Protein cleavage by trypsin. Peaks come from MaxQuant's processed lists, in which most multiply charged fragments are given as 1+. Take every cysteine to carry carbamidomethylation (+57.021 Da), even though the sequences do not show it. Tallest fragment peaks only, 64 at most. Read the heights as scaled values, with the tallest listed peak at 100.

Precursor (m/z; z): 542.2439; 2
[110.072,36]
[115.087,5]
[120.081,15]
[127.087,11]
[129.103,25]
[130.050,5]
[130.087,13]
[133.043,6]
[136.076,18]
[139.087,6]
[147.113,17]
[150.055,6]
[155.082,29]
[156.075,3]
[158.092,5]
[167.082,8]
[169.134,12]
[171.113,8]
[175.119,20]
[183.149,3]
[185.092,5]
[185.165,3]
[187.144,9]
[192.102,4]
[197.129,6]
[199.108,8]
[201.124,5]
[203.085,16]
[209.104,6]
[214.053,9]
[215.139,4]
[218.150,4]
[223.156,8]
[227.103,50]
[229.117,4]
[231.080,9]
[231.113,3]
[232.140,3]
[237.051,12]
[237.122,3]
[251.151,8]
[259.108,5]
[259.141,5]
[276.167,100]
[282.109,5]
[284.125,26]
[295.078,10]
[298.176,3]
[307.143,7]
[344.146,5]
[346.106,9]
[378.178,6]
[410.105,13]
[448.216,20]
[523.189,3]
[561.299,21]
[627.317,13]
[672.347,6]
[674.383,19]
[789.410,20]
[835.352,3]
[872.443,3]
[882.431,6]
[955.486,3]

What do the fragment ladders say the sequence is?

From precursor m/z 542.2439 and charge 2+, the neutral mass comes to 1082.473 Da.

In the y series, reading runs from the C-terminus and begins at water plus a proton (19.018):
y1 175.119: +156.101 = R
y2 276.167: +101.048 = T
y4 448.216: +172.049 = a gap, perhaps D + G
y5 561.299: +113.083 = L/I
y6 674.383: +113.084 = L/I
y7 789.410: +115.027 = D
From the last y ion to the intact peptide (MH+): 294.07 = tentatively M(+15.99) + M(+15.99)

b ladder, starting at 1.007 for a proton, read from the N-terminus:
b2 295.078: +294.071 = tentatively M(+15.99) + M(+15.99)
b3 410.105: +115.027 = D
b4 523.189: +113.084 = L/I

What the steps support is <294.071>DLL<172.049>TR; they leave the rest open. I and L are not distinguished.

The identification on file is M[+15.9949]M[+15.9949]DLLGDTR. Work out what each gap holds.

- M[+15.9949]M[+15.9949]: calculated 294.071, observed 294.071
- GD: calculated 172.048, observed 172.049
The peptide's calculated mass is 1082.474 Da.

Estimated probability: 99%
Peak labels: 175.119 y1 | 276.167 y2 | 448.216 y4 | 561.299 y5 | 674.383 y6 | 789.410 y7 | 295.078 b2 | 410.105 b3 | 523.189 b4 | 158.092 y1-NH3 | 259.141 y2-NH3 | 872.443 y8-CH4SO | 231.080 b2-CH4SO | 346.106 b3-CH4SO